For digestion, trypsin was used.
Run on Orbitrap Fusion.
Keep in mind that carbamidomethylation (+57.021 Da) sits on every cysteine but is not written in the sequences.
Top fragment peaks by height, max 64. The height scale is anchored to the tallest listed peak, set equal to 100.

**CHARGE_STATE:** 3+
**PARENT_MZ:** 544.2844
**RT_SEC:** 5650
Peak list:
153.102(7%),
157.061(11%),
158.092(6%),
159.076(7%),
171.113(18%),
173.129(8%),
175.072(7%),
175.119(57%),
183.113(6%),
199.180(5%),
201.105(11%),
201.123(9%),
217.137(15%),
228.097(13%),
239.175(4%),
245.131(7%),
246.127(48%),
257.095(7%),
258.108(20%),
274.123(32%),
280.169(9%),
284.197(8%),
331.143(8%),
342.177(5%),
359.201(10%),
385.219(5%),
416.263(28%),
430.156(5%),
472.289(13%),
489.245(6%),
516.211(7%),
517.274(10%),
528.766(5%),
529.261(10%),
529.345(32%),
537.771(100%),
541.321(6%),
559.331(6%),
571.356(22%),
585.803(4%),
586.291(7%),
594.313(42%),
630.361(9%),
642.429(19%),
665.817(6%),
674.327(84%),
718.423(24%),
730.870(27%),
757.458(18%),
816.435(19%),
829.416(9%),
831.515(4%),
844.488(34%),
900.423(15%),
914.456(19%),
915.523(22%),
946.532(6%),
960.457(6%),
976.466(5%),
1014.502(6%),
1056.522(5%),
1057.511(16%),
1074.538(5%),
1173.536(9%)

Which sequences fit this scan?
GLICLPMTADRIDR
Estimated probability: 0.99

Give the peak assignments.
175.119 is y1 +R; 559.331 is y4 +RID; 280.169 is y4 2+; 489.245 is y8 2+; 1074.538 is y9 +P; 537.771 is y9 2+; 594.313 is y10 2+ +L; 674.327 is y11 2+ +C; 730.870 is y12 2+ +I; 171.113 is b2 +GL; 284.197 is b3 +I; 158.092 is y1-NH3; 385.219 is y3-H2O; 541.321 is y4-H2O; 829.416 is y7-NH3; 960.457 is y8-NH3; 1056.522 is y9-H2O; 1057.511 is y9-NH3; 528.766 is y9-H2O 2+; 529.261 is y9-NH3 2+; 585.803 is y10-NH3 2+; 665.817 is y11-NH3 2+; 153.102 is b2-H2O; 246.127 is int(IC-CO); 274.123 is int(IC); 516.211 is int(PMTAD)
Likely also present: AADLFVLPSR/2 at m/z 544.81, with 258.108 is b3; 359.201 is y3; 472.289 is y4; 571.356 is y5; 718.423 is y6; 946.532 is y8